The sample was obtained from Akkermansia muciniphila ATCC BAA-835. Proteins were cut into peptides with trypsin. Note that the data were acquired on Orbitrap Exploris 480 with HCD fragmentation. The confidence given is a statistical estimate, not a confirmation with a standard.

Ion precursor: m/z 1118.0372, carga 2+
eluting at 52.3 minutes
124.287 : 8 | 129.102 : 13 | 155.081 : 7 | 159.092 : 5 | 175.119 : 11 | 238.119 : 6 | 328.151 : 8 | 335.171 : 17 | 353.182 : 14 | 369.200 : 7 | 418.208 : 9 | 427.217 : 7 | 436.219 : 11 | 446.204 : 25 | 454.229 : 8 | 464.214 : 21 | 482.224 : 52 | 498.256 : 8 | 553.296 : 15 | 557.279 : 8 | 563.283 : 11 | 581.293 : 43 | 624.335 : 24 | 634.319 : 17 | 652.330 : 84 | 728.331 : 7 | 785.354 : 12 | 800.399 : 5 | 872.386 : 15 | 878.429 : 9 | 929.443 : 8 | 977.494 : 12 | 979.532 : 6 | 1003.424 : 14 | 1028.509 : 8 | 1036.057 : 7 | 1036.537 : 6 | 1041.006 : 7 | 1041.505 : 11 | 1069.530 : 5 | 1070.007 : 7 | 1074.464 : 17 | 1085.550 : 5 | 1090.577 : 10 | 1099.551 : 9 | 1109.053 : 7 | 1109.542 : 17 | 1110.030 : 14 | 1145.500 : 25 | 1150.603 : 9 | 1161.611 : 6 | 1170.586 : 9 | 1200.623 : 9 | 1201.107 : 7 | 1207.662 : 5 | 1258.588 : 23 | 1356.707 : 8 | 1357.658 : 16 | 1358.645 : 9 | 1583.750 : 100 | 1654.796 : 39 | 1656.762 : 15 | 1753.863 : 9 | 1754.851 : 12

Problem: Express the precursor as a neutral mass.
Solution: (m/z − 1.00728) × 2 = 2234.060 Da.

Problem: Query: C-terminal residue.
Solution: Residue: arginine (R).

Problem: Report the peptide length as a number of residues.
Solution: 22 residues long.

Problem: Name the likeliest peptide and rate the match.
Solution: PGPTEVAPEVLAAMSGPMMGHR
Chance of being right: 99%

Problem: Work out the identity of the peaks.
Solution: y1 at 175.119; y3 at 369.200; y6 at 728.331; y7 at 785.354; y8 at 872.386; y9 at 1003.424; y10 at 1074.464; y11 at 1145.500; y12 at 1258.588; y13 at 1357.658; y15 at 1583.750; y16 at 1654.796; y17 at 1753.863; y20 2+ at 1041.006; b2 at 155.081; b4 at 353.182; b5 at 482.224; b6 at 581.293; b7 at 652.330; b9 at 878.429; b10 at 977.494; b11 at 1090.577; b12 at 1161.611; b4-H2O at 335.171; b5-H2O at 464.214; b6-H2O at 563.283; b7-H2O at 634.319; a5 at 454.229; a6 at 553.296; a7 at 624.335; int PTE at 328.151; int PTEV at 427.217; int PTEVA at 498.256; y20 2+ isotope at 1041.505; y17 isotope at 1754.851